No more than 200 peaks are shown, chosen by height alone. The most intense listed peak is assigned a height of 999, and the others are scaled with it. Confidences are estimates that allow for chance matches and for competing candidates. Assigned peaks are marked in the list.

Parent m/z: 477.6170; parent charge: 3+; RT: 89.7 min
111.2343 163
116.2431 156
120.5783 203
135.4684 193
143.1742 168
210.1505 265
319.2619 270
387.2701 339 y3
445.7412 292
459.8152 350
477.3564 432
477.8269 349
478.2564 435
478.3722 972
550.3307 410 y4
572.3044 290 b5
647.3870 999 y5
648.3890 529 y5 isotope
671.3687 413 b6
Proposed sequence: SLKQDVLPYLVR
Assignment confidence: 90%
Modified residues: none
Calculated monoisotopic mass: 1429.8293 Da
Mass error: -0.1 ppm
Intensity explained: 41%

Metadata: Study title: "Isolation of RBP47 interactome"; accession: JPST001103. In terms of species, the sample is from Arabidopsis thaliana. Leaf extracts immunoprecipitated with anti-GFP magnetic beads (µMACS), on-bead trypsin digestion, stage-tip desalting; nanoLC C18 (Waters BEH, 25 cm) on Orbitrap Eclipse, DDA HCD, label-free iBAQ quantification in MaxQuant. Conditions of this sample: material: leaf; extract: anti-GFP immunoprecipitate, on-bead tryptic digest. Protease: trypsin.